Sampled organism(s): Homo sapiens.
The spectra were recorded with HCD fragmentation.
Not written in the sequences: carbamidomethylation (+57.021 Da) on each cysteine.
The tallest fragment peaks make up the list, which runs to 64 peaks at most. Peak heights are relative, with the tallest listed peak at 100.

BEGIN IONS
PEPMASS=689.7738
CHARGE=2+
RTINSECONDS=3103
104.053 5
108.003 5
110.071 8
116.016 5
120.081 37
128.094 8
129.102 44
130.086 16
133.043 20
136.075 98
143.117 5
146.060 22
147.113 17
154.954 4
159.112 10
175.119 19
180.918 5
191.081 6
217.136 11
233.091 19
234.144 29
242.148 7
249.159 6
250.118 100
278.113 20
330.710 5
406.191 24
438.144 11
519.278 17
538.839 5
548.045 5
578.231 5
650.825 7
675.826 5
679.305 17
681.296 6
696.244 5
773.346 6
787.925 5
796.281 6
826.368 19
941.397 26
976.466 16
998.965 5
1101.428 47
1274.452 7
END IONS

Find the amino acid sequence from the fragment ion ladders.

The neutral mass is 1377.533 Da for the 2+ precursor at m/z 689.7738.

y ions in order from the C-terminus, measured from water plus a proton (19.018):
y1 147.113: +128.095 = K
y2 234.144: +87.031 = S
y4 406.191: +172.047 = a mass that would fit D + G
y5 519.278: +113.087 = L/I
y6 679.305: +160.027 = C(+57.02)
y7 826.368: +147.063 = F
y8 941.397: +115.029 = D
y9 1101.428: +160.031 = C(+57.02)
MH+ - last y ion: 277.11 = a mass that would fit N + Y

b series (read from the N-terminus; start 1.007, a proton):
b2 278.113: +277.106 = a mass that would fit N + Y
b3 438.144: +160.031 = C(+57.02)

Sequence with mass gaps: [gap 277.106]CDFCL[gap 172.047]SK. L is written for L/I.

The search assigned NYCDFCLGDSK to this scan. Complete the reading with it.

The gap of 277.106 is NY, calculated 277.106.
The gap of 172.047 is GD, calculated 172.048.
Whole peptide: calculated 1377.533 Da, measured 1377.533.

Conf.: secure, 99%
Peak annotations:
- a2, 250.118
- imm Y, 136.075
- y9, 1101.428
- y1-H2O, 129.102
- imm F, 120.081
- y2, 234.144
- y8, 941.397
- y4, 406.191
- imm C(cam), 133.043
- b2, 278.113
- y7, 826.368
- y1, 147.113
- y6, 679.305
- y5, 519.278
- y1-NH3, 130.086
- b3, 438.144